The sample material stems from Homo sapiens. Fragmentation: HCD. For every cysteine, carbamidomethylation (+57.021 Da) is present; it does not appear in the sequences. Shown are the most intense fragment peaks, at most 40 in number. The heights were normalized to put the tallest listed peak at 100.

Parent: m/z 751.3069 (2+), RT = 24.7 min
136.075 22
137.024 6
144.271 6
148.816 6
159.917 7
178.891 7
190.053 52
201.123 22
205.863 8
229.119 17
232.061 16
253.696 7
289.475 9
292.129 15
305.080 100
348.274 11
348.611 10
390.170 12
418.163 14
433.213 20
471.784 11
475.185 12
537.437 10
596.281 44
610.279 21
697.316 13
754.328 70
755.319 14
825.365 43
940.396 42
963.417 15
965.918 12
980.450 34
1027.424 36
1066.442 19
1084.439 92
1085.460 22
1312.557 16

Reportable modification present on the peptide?
Yes. Modification entry: acetylation on the N-terminus and oxidation on M1.

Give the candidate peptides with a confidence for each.
(+42.01)-M(+15.99)DLGSDAGSSSSSSR
Posterior probability: 99%

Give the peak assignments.
610.28 = y6; 697.32 = y7; 754.33 = y8; 825.37 = y9; 940.40 = y10; 1027.42 = y11; 1084.44 = y12; 1312.56 = y14; 190.05 = b1; 305.08 = b2; 418.16 = b3; 475.19 = b4; 1066.44 = y12-H2O; 390.17 = a3; 201.12 = int. DL-CO; 229.12 = int. DL

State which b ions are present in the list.
b1, b2, b3 and b4.

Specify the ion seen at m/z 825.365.
m/z 825.365, ion y9, the last 9 residues (AGSSSSSSR), charge 1+.

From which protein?
IQCJ-SCHIP1 readthrough transcript protein (IQCJ-SCHIP1, B3KU38), residues 104 to 118 (other genes whose proteins hold it: 1).